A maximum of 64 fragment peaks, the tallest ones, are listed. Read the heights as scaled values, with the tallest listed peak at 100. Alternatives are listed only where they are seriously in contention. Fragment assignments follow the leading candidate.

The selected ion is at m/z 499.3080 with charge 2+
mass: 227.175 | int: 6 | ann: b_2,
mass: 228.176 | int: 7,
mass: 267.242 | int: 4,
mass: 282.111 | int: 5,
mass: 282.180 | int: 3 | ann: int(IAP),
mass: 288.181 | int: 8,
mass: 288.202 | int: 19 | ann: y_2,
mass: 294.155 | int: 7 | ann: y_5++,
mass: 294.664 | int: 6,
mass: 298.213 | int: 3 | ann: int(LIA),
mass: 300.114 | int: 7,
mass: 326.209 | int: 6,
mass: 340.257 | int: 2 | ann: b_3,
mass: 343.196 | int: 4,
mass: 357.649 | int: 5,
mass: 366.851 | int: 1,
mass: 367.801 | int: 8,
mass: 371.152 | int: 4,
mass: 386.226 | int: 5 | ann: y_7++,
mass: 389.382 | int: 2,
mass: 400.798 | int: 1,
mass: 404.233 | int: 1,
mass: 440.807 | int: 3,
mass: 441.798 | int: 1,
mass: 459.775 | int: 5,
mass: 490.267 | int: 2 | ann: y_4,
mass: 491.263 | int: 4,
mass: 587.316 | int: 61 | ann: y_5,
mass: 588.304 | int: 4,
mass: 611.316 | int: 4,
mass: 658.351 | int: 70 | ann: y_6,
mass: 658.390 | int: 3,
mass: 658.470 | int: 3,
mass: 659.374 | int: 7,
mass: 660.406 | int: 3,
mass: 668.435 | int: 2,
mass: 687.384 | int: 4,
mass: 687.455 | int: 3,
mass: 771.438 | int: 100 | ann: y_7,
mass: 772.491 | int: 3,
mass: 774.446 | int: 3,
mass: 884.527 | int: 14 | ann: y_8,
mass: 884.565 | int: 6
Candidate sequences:
- ILIAPSDLR (confidence 0.99)
Modifications: none; Formula: C45H80N12O13; Cleavages seen: 6 of 8; Source protein: Heparinase II/III-like C-terminal domain-containing protein (BruAb1_1795, Q57B72); Location: 45-53; Species: Brucella abortus

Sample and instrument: Sample organism: Brucella abortus. The study characterises Mpc, a lipid transport complex with homology to the Mla and Pqi systems, in Brucella abortus, looking at its roles in envelope stress tolerance, macrophage survival and outer membrane vesicle lipid composition. This proteomics dataset is a Strep-tag pull-down of MpcA from a strain carrying chromosomal MpcA-StrepTag, used to identify its interaction partners. Digestion: trypsin. The mass spectrometer was timsTOF Pro.